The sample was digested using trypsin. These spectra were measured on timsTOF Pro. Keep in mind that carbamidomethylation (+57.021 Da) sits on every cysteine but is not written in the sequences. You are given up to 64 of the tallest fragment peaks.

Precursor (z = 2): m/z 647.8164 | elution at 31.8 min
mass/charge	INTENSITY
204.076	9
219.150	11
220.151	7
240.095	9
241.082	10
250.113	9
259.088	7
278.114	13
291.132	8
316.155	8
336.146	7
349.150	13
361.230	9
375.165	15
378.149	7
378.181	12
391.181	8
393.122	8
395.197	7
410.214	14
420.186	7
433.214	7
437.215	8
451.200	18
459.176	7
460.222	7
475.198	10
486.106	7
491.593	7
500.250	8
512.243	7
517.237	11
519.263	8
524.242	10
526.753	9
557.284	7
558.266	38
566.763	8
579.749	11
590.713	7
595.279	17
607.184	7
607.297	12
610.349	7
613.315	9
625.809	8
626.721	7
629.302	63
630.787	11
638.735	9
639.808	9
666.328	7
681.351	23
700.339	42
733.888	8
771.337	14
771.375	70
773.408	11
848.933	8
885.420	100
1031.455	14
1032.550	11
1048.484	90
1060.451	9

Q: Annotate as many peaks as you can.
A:
885.420 y8
1048.484 y9
771.375 y7
629.302 y5
700.339 y6
558.266 y4
595.279 b5
1031.455 y9-NH3
278.114 internal YN
349.150 internal YNA
378.181 y3-NH3
219.150 a2
524.242 b4
420.186 internal YNAA
666.328 b6
395.197 y3

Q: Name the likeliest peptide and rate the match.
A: FVYNAAAYYGR
Match probability: 0.99